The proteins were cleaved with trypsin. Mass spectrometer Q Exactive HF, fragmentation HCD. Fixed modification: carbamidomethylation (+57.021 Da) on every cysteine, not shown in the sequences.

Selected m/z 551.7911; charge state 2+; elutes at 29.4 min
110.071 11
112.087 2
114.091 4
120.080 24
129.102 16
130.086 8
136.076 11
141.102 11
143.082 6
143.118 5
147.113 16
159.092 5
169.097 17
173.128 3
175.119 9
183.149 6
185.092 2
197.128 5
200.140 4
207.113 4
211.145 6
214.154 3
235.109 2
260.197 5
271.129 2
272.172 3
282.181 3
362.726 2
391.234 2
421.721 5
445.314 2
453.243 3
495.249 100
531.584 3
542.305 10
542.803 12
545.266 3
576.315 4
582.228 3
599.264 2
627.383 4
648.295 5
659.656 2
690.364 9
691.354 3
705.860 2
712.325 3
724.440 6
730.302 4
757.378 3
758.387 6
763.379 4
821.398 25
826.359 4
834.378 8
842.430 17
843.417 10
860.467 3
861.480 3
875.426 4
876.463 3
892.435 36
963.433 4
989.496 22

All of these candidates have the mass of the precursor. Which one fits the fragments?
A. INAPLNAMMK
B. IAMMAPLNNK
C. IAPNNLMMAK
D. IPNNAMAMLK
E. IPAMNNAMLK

IPAMNNAMLK, labeled E. Matched b and y ion counts: 3 for A, 4 for B, 5 for C, 7 for D and 11 for E.

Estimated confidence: high
Fragment ions: y(1)-H2O at 129.102 | y(1)-NH3 at 130.086 | int PA-CO at 141.102 | y(1) at 147.113 | int PA at 169.097 | a(2) at 183.149 | b(2) at 211.145 | y(2) at 260.197 | b(3) at 282.181 | y(3) at 391.234 | y(9)^2 at 495.249 | y(5) at 576.315 | int PAMNNA at 599.264 | y(6) at 690.364 | y(7) at 821.398 | b(8)-NH3 at 826.359 | y(8) at 892.435 | y(9) at 989.496